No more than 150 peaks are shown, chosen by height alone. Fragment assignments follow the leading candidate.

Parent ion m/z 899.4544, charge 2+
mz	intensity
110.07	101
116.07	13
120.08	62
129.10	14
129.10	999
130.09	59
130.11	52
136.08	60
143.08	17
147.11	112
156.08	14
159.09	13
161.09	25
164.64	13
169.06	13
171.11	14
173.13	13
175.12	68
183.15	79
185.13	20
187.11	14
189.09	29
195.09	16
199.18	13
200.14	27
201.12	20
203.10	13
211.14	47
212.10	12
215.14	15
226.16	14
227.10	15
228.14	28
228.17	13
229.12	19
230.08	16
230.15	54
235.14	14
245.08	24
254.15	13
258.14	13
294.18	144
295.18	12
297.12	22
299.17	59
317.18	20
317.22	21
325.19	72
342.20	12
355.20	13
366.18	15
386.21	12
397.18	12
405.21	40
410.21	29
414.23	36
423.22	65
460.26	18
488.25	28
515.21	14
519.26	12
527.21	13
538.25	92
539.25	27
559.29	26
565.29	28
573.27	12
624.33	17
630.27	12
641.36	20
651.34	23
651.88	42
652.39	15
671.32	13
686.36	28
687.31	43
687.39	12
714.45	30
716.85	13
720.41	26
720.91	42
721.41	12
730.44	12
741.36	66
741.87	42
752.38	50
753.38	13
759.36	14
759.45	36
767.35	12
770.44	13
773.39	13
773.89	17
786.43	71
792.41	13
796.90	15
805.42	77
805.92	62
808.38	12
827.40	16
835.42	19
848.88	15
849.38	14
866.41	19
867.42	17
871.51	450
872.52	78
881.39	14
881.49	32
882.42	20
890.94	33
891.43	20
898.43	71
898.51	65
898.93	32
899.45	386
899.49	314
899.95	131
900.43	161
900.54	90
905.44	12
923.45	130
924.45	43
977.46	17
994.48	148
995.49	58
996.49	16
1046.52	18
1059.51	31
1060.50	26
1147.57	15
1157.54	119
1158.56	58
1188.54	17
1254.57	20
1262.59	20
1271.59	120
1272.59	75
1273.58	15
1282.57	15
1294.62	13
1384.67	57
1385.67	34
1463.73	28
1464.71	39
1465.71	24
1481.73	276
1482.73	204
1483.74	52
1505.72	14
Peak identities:
120.08  immonium F
129.10  y1-H2O+
130.09  y1-NH3+
130.11  y1-H2O+ isotope
136.08  immonium Y
147.11  y1+
161.09  a2+
183.15  int PL-CO
189.09  b2+
200.14  int LN-CO
201.12  int ID-CO
211.14  int PL
215.14  int TI
226.16  int KP
228.14  int LN
229.12  int ID
230.15  int TK
245.08  int DE
294.18  y2+
295.18  y2+ isotope
299.17  b3-H2O+
317.18  b3+
325.19  int PLN
386.21  int GNTI
405.21  y3-H2O+
414.23  b4+
423.22  y3+
488.25  int PLNY
538.25  y4+
539.25  y4+ isotope
559.29  int PLNYA
565.29  b11-H2O++
624.33  b6-NH3+
641.36  b6+
651.34  y5+
741.36  y13++
741.87  y13++ isotope
752.38  y6+
753.38  y6+ isotope
796.90  y14-NH3++
805.42  y14++
805.92  y14++ isotope
890.94  prec-NH3++
891.43  prec-NH3++ isotope
905.44  y8-H2O+
923.45  y8+
924.45  y8+ isotope
977.46  y9-NH3+
994.48  y9+
995.49  y9+ isotope
996.49  y9+ 2nd isotope
1046.52  b10+
1147.57  b11+
1157.54  y10+
1158.56  y10+ isotope
1254.57  y11-NH3+
1271.59  y11+
1272.59  y11+ isotope
1273.58  y11+ 2nd isotope
1384.67  y12+
1385.67  y12+ isotope
1463.73  y13-H2O+
1464.71  y13-NH3+
1465.71  y13-NH3+ isotope
1481.73  y13+
1482.73  y13+ isotope
1483.74  y13+ 2nd isotope
Peptide: STKPLNYAGNTIDEFK
ID confidence: confident, 99%
Runners-up: none
Modified residues: none | Formula: C80H124N20O27 | Calculated mass: 1796.8945 Da | Mass error: -0.1 ppm | Explained intensity: 58% | Backbone bonds with an ion: 13 of 15 | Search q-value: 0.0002 | Specificity: one end was not made by the enzyme | Residues the ladder does not order: S1-T2, G9-N10

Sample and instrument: Enzyme: trypsin. The instrument in this experiment was Orbitrap Exploris 480; ions were fragmented by HCD.